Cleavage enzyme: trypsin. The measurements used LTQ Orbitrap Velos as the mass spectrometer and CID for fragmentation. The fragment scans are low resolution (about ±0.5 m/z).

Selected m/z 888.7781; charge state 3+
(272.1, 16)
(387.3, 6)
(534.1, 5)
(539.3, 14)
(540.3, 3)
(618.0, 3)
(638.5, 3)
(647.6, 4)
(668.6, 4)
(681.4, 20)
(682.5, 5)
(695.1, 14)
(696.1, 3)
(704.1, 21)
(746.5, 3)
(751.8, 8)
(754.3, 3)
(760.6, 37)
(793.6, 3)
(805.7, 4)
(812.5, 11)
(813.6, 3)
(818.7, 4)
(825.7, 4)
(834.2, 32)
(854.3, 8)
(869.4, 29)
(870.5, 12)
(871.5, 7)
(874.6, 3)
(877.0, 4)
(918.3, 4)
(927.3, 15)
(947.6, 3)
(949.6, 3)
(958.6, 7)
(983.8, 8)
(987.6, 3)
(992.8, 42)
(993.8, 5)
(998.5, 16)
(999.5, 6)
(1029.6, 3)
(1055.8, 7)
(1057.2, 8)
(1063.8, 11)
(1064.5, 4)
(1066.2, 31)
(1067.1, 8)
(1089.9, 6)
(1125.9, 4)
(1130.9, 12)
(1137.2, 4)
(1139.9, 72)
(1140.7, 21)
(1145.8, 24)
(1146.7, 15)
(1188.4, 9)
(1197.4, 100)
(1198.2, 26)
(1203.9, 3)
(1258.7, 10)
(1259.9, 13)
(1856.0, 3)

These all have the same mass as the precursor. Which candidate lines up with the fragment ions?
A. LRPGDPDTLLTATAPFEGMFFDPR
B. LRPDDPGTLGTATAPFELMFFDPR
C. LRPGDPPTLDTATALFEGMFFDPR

Candidate C, LRPGDPPTLDTATALFEGMFFDPR. Matched b and y ions per candidate: 20 for A, 14 for B and 24 for C.

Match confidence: 99%
Labelled peaks:
mz,ion
272.1,y2
387.3,y3
539.3,b5
540.3,b5 isotope
618.0,b12 2+
668.6,b13 2+
681.4,y5
682.5,y5 isotope
695.1,b14-H2O 2+
704.1,b14 2+
751.8,y13 2+ or b15-H2O 2+
760.6,b15 2+
812.5,y6
813.6,y6 isotope
834.2,b16 2+
869.4,y7
870.5,y7 isotope
927.3,b18 2+
947.6,b9
983.8,b19-H2O 2+
992.8,b19 2+
998.5,y8
999.5,y8 isotope
1057.2,b20-H2O 2+
1063.8,y19 2+
1066.2,b20 2+
1130.9,b21-H2O 2+ or b21-NH3 2+
1139.9,b21 2+
1145.8,y9 or b11-H2O
1188.4,b22-H2O 2+
1197.4,b22 2+
1258.7,y10